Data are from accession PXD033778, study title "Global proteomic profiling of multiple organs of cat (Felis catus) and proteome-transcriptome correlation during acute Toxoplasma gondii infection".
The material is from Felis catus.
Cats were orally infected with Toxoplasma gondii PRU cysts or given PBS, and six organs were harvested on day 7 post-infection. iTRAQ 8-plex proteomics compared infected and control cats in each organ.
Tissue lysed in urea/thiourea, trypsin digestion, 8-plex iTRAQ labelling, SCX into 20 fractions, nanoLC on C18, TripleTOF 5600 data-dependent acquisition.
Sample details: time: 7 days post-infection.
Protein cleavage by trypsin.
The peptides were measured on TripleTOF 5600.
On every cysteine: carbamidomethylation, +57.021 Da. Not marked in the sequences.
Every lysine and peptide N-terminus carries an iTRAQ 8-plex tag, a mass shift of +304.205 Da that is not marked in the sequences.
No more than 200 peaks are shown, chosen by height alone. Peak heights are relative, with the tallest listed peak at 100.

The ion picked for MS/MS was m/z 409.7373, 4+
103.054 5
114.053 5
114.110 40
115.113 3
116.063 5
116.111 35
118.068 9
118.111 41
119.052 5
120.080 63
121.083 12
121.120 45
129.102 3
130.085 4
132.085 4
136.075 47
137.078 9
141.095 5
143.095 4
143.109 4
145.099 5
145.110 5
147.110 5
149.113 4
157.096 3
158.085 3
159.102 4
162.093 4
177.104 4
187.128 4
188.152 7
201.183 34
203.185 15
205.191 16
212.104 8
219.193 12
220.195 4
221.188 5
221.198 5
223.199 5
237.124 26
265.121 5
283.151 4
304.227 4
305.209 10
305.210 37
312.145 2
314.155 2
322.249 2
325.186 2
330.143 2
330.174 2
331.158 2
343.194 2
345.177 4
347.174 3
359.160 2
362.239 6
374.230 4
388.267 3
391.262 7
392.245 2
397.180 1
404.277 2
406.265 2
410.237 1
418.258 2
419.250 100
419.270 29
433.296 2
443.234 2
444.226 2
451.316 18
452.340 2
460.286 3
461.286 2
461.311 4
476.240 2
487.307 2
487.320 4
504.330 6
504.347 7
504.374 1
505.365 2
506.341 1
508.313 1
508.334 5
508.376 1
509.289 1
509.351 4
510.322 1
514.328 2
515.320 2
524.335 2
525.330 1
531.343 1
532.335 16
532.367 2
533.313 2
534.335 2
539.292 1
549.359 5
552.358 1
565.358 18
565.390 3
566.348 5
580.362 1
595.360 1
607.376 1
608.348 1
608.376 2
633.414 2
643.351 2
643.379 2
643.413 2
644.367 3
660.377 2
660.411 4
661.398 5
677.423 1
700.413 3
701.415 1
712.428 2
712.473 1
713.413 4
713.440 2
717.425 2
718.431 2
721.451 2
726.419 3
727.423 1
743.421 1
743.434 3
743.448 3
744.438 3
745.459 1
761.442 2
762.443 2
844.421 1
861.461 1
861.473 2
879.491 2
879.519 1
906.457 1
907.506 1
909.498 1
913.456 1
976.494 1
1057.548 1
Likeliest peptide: NLQTYFGGK
P(correct): 99%
Chemical formula: C61[13C]14H118N18[15N]2O20; Error: -2.5 ppm; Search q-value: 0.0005; Neutral mass: 1634.920 Da
Fragment assignments: 451.316: y(1) +K | 508.334: y(2) +G | 565.358: y(3) +G | 712.428: y(4) +F | 419.250: b(1) +N | 532.335: b(2) +L | 761.442: b(4) +QT | 514.328: b(2)-H2O | 515.320: b(2)-NH3 | 643.379: b(3)-NH3 | 743.434: b(4)-H2O | 391.262: a(1) | 504.347: a(2) | 325.186: int(LQT-H2O) | 343.194: int(LQT) | 136.075: imm. Y | 305.210: cleaved tag | 114.110: reporter | 115.113: reporter | 116.111: reporter | 118.111: reporter | 121.120: reporter | 137.078: imm. Y M+1